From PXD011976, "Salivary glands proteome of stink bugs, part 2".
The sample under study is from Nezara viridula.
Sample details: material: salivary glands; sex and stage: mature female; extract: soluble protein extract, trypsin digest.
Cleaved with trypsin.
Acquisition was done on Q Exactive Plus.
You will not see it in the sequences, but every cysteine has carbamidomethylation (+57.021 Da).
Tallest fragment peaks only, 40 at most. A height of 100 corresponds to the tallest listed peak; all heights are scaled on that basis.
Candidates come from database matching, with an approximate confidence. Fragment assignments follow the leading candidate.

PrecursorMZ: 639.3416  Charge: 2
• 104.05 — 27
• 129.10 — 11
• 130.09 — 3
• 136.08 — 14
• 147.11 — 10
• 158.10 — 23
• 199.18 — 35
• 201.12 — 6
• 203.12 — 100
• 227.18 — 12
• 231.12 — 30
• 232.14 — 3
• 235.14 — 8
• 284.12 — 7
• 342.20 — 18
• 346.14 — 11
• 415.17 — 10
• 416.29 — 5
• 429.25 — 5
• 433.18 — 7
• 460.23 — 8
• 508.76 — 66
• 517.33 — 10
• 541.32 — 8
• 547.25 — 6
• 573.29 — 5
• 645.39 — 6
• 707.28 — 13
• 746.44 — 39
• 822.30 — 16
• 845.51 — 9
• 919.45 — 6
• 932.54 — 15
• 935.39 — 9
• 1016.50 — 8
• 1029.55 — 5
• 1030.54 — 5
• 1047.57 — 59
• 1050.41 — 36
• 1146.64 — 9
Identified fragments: 147.11 y1 +K, 416.29 y4 +GLV, 517.33 y5 +T, 645.39 y6 +Q, 746.44 y7 +T, 845.51 y8 +V, 932.54 y9 +S, 1047.57 y10 +D, 1146.64 y11 +V, 231.12 b2 +MV, 346.14 b3 +D, 433.18 b4 +S, 129.10 y1-H2O, 130.09 y1-NH3, 1029.55 y10-H2O, 1030.54 y10-NH3, 415.17 b4-H2O, 203.12 a2, 201.12 int. VT, 104.05 M immonium
Sequence: MVDSVTQTGLVK (0.99)
Formula: C54H96N14O19S
Theoretical neutral mass: 1276.6697 Da
Explained intensity: 55%
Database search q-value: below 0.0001
Source protein: Golgin subfamily A conserved domain-containing protein (NEZAVI_LOCUS103, A0A9P0E6T8)
Species: Nezara viridula
Order not fixed by the main ion series: G9-V11
Probable co-eluting peptide: LIDLDCGEEGR (2+), giving 227.18 b2, 232.14 y2, 342.20 b3, 547.25 y5, 707.28 y6, 822.30 y7, 935.39 y8, 1050.41 y9